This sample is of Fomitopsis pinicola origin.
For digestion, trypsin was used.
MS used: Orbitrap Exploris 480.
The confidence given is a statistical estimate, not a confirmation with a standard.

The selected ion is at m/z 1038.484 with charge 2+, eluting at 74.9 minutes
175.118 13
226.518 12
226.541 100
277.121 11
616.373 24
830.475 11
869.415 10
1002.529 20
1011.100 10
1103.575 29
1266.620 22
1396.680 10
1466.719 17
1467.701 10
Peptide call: VSFEM(ox)AEYTGDVDGLGTLR (good)
PTMs: oxidation on M5
Elemental formula: C89H138N22O33S
Theoretical neutral mass: 2074.9517 Da
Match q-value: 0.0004
Fragment assignments:
175.118 13 y1
226.518 12 none
226.541 100 none
277.121 11 internal FE
616.373 24 y6
830.475 11 y8
869.415 10 none
1002.529 20 y10
1011.100 10 none
1103.575 29 y11
1266.620 22 y12
1396.680 10 none
1466.719 17 y14
1467.701 10 none